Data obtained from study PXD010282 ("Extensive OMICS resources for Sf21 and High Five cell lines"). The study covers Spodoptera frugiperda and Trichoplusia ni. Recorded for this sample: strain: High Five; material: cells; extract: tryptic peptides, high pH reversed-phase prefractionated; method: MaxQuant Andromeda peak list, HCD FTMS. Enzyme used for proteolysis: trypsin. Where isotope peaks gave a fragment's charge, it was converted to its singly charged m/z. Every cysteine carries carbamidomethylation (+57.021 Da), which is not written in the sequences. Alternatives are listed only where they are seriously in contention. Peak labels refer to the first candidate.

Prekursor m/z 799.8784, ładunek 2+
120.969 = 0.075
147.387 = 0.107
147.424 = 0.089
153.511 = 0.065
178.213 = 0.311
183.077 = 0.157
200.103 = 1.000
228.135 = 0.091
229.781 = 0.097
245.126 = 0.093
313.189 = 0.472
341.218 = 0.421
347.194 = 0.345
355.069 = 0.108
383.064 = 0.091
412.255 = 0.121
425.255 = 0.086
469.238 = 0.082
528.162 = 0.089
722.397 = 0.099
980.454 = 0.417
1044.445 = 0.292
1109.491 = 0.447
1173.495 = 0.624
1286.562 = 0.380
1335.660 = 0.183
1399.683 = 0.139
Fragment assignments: 183.077 -> b2-NH3 | 200.103 -> b2 | 245.126 -> y2-NH3 | 313.189 -> b3 | 1044.445 -> y9 | 1109.491 -> y10-CH4SO | 1173.495 -> y10 | 1286.562 -> y11 | 1335.660 -> y12-CH4SO
Candidate sequences:
  AQLLESNAM(+15.99)YEASR, probability 0.90
PTMs: oxidation on M9 | Calculated mass: 1597.7406 Da | Bonds covered: 4 of 13 | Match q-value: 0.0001 | Species: Trichoplusia ni | Measured neutral mass: 1597.742 Da